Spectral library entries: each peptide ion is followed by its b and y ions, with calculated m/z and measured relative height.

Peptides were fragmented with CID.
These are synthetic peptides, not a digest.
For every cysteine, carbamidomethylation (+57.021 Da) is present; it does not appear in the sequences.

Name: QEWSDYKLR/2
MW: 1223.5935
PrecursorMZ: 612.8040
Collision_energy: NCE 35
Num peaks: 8
258.108 20 b2
288.203 20 y2
484.253 80 y7^2
548.775 40 y8^2
579.361 100 y4
694.388 40 y5
781.420 60 y6
967.500 100 y7

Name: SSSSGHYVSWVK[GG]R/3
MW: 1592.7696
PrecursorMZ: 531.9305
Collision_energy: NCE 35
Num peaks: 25
175.119 10 y1
258.666 4 y3^2
351.706 12 y4^2
395.222 12 y5^2
403.177 4 b8^2
406.157 1 b5
417.257 34 y2
444.756 2 y6^2
446.693 3 b9^2
516.325 35 y3
539.733 2 b10^2
543.216 1 b6
589.267 7 b11^2
594.817 3 y8^2
623.328 12 y9^2
666.844 17 y10^2
702.405 14 y4
706.279 3 b7
710.336 100 b12^2
753.876 6 y12^2
789.437 17 y5
805.348 9 b8
888.505 2 y6
892.380 5 b9
1078.459 3 b10

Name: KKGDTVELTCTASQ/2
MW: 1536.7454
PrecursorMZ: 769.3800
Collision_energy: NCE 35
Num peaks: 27
234.108 7 y2
257.197 3 b2
305.146 4 y3
406.193 4 y4
429.246 12 b4
530.293 4 b5
566.224 11 y5
566.787 5 b10^2
617.311 9 b11^2
629.362 24 b6
652.829 32 b12^2
667.272 19 y6
696.345 100 b13^2
705.332 22 y13^2
758.404 30 b7
780.356 2 y7
871.488 50 b8
909.398 11 y8
972.536 33 b9
1008.467 5 y9
1109.514 4 y10
1132.567 12 b10
1233.614 11 b11
1281.563 3 y12
1304.651 27 b12
1391.683 13 b13
1409.658 5 y13

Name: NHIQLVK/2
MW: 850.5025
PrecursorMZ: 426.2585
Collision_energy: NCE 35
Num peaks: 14
147.113 15 y1
246.181 8 y2
247.130 3 b4^2
252.109 54 b2
303.672 1 b5^2
359.265 6 y3
365.193 16 b3
369.237 54 y6^2
487.324 20 y4
493.252 7 b4
600.408 100 y5
606.336 22 b5
705.404 35 b6
737.467 2 y6